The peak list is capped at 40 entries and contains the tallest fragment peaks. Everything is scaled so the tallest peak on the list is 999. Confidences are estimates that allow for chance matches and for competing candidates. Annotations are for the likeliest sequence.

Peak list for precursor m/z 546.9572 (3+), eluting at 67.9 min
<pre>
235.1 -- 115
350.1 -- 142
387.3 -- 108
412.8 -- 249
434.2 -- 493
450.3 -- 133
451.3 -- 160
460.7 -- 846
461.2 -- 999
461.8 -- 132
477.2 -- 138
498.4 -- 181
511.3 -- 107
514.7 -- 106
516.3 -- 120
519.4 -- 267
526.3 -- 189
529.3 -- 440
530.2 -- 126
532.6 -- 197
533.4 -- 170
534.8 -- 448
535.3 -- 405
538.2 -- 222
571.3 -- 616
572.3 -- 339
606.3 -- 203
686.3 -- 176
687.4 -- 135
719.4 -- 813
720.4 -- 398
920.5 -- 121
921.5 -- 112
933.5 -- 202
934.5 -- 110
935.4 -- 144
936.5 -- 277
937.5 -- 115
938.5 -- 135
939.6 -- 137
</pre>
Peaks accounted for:
y4	571.3
y5 +D	686.3
y7 +PH	920.5
y7(2+)	461.2
b1 +(tmtpro)-E	434.2
b3 +DG	606.3
b4 +L	719.4
b6(2+) +PH	477.2
b7(2+) +D	534.8
b6-18	935.4
b4 13C	720.4
Candidates, best first:
1. (tmtpro)-EDGLPHDPWLR	0.99
Modified residues: a TMTpro tag on the N-terminus
Formula: C68[13C]7H112N18[15N]2O21
Explained intensity: 43%
Cleavages seen: 5 of 10
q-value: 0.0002
Taxon: Streptomyces formicae
Measured neutral mass: 1637.850 Da

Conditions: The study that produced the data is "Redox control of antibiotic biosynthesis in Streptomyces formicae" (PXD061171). Sample from Streptomyces formicae. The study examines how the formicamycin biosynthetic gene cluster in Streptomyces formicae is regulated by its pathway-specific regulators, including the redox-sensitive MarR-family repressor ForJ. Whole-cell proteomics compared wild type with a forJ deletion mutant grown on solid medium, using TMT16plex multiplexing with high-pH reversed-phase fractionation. Digestion enzyme: trypsin. The measurements used Orbitrap Eclipse as the mass spectrometer and CID for fragmentation. Expect fragment mass errors of up to 0.5 m/z.